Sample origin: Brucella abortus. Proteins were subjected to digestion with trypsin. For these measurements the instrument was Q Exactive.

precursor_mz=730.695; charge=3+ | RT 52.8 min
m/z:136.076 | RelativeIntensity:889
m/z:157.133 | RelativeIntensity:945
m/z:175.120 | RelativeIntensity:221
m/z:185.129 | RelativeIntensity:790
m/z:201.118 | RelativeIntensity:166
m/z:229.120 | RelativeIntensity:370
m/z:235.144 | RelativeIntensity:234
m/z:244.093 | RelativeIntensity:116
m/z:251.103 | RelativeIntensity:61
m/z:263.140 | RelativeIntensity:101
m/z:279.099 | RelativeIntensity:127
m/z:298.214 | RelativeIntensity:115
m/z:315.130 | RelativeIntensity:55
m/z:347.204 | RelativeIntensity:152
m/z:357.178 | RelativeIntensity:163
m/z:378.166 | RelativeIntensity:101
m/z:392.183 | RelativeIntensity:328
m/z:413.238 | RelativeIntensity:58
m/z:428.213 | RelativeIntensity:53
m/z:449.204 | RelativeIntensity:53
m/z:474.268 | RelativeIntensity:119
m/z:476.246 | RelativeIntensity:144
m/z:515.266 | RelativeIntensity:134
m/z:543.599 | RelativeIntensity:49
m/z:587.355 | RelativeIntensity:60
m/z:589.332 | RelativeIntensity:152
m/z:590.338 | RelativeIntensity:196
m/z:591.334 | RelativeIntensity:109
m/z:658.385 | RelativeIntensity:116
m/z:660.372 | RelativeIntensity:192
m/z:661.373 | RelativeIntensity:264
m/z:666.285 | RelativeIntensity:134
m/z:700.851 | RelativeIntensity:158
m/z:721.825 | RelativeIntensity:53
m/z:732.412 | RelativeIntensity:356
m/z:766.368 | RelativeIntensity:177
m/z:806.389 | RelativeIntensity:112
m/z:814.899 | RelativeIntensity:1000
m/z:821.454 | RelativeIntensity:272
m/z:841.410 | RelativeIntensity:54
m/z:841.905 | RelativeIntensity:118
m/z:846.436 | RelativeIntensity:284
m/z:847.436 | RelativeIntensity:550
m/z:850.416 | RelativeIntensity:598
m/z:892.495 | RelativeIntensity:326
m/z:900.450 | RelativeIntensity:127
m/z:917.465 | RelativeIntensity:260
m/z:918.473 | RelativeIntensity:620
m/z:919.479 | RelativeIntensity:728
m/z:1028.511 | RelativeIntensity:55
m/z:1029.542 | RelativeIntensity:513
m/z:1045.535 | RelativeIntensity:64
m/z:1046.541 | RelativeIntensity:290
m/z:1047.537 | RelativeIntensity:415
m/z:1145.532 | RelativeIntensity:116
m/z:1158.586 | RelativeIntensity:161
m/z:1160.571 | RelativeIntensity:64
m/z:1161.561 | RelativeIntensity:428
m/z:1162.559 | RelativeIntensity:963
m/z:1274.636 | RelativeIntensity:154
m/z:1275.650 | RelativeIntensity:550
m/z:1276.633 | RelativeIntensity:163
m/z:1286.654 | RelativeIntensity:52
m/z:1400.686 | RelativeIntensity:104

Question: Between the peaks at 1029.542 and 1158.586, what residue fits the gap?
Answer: Taking the difference yields 129.044, in agreement with glutamate (E), residue mass 129.043.

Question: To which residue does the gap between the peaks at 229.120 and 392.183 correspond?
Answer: Between the peaks lies a gap of 163.063, matching tyrosine (Y), for which the residue mass is 163.063.

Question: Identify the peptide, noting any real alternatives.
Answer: LDYVAPMNQEHAYALAVER (99%)

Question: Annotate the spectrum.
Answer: 814.899 y14 2+, 136.076 Y immonium, 850.416 y15 2+, 1029.542 y9, 229.120 b2, 392.183 b3, 892.495 y8, 821.454 y7, 175.120 y1, 766.368 y13 2+, 1158.586 y10, 700.851 y12 2+, 474.268 y4, 841.905 y15-NH3 2+, 658.385 y6, 806.389 y14-NH3 2+, 1400.686 y12, 378.166 int(DYV), 587.355 y5, 841.410 y15-H2O 2+, 449.204 int(DYVA), 1286.654 y11
Probable second peptide in the scan: AILDQADAALETAR/2 at m/z 729.39, with 185.129 b2, 298.214 b3, 347.204 y3, 413.238 b4, 476.246 y4, 589.332 y5, 660.372 y6, 846.436 y8, 917.465 y9, 1045.535 y10